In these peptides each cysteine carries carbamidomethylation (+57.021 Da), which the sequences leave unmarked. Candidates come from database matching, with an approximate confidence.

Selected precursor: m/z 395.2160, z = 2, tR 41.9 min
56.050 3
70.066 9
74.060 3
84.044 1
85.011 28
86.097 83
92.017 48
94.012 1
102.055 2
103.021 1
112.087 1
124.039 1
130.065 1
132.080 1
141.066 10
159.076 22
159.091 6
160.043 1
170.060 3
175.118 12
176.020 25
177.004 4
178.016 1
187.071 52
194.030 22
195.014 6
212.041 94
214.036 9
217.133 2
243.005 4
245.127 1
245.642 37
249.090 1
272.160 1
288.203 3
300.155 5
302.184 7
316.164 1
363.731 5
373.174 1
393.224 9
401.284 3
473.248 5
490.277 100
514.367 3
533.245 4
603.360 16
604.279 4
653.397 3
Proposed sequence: GELPFAR
Confidence: strong, 85%
PTMs: none; Molecular formula: C36H56N10O10; Monoisotopic mass: 788.4181 Da; Precursor error: -0.8 ppm; Cleavages seen: 4 of 6; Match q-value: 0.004; Measured neutral mass: 788.417 Da; Peptide ends: one end was not made by the enzyme; Stretches of unproven order: G1-E2, F5-A6
Fragment assignments: 70.066 -> imm. P, 84.044 -> imm. E-H2O, 86.097 -> imm. L/I, 102.055 -> imm. E, 112.087 -> imm. R-NH3, 159.076 -> a2, 175.118 -> y1, 187.071 -> b2, 217.133 -> int(PF-CO), 245.127 -> int(PF), 245.642 -> y4^2, 272.160 -> a3, 300.155 -> b3, 302.184 -> y5^2, 316.164 -> int(PFA), 393.224 -> y3, 473.248 -> y4-NH3, 490.277 -> y4, 603.360 -> y5

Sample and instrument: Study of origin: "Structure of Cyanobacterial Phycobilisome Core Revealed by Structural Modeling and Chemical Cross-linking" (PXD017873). The sample is from Synechocystis sp. PCC 6803 substr. GT-S. Experimental condition: treatment: BS3 chemical cross-linking. Protease for the digest: trypsin. Spectra were acquired on Q Exactive HF.